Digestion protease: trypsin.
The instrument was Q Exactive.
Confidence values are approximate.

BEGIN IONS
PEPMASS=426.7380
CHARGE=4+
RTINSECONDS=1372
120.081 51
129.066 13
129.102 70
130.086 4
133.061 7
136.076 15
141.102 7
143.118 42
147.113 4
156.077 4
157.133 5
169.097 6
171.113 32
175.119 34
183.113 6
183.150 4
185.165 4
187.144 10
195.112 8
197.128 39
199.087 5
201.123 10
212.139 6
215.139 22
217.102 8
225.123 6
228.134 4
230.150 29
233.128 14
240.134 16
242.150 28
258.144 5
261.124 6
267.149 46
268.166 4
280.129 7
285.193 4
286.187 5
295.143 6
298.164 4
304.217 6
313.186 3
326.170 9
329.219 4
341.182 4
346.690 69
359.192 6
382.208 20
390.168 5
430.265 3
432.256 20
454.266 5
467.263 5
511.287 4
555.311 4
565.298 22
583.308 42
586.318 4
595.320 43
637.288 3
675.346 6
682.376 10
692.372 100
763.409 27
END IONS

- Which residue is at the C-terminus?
  It is arginine (R).

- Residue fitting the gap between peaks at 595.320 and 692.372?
  Here the gap is 97.052, a match for proline (P) with its residue mass of 97.053.

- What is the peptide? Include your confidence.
  EITKEVAGLAPYEKR (prob. 99%)

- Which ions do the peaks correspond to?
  {"129.07": "internal AG", "136.08": "imm Y", "141.10": "internal AP-CO", "143.12": "internal VA-CO", "169.10": "internal AP", "171.11": "internal VA", "175.12": "y1+", "212.14": "internal TK-H2O", "215.14": "a2+", "225.12": "b2-H2O+", "228.13": "internal VAG", "230.15": "internal TK", "233.13": "internal PY-CO", "240.13": "internal KE-H2O", "242.15": "internal AGL", "258.14": "internal KE", "261.12": "internal PY", "286.19": "y2-NH3+", "298.16": "y4++", "313.19": "internal AGLA", "326.17": "b3-H2O+", "341.18": "internal TKE-H2O", "346.69": "y5++", "359.19": "internal TKE", "382.21": "y6++", "390.17": "internal PYE", "432.26": "y3+", "467.26": "y8++", "555.31": "b11++", "583.31": "b5-H2O+", "595.32": "y4+", "675.35": "y5-NH3+", "682.38": "b6-H2O+", "692.37": "y5+", "763.41": "y6+"}